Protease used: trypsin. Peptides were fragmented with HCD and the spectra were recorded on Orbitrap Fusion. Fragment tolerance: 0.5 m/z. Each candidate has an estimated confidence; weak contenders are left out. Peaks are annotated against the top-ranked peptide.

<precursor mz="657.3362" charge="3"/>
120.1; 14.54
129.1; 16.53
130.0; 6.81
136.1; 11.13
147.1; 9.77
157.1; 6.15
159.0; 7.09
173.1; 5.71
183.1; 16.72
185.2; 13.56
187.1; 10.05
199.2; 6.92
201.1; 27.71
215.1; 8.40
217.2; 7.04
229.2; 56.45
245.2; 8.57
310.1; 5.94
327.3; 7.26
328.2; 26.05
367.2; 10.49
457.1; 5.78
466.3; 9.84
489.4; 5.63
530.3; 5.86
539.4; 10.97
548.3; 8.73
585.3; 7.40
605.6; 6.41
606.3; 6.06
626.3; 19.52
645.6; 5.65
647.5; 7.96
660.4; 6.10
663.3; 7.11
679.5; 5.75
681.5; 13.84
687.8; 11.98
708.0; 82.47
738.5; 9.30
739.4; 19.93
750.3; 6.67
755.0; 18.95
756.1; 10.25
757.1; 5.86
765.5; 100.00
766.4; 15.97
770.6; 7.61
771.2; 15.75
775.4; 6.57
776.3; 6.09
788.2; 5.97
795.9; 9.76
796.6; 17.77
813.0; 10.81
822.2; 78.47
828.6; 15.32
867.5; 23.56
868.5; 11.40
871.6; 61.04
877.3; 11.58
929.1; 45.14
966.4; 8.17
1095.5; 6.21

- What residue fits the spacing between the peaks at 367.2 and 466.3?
  The residue matching the gap of 99.1 is valine (V), residue mass 99.1.

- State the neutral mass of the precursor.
  Applying (m/z − 1.00728) × 3 yields 1968.987 Da.

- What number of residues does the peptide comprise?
  17 residues in total.

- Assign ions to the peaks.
  147.1 -> y1, 367.2 -> y3, 466.3 -> y4, 626.3 -> y5, 739.4 -> y6, 867.5 -> y7, 966.4 -> y8, 1095.5 -> y9, 679.5 -> y11^2, 708.0 -> y12^2, 765.5 -> y13^2, 822.2 -> y14^2, 871.6 -> y15^2, 929.1 -> y16^2, 229.2 -> b2, 328.2 -> b3, 129.1 -> y1-18, 539.4 -> y9-18^2, 813.0 -> y14-18^2, 201.1 -> a2, 585.3 -> a6, 548.3 -> y9^2 or y14^3, 120.1 -> immonium F, 136.1 -> immonium Y, 868.5 -> y7 iso1

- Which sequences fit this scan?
  1. IDVLDGFDEVKIC[+57.0215]VGYK 99%

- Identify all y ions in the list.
  y1, y3, y4, y5, y6, y7, y8, y9, y11, y12, y13, y14, y15 and y16.

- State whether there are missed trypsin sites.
  The chain stayed uncut after K11, which makes 1.

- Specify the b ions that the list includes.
  b2 and b3.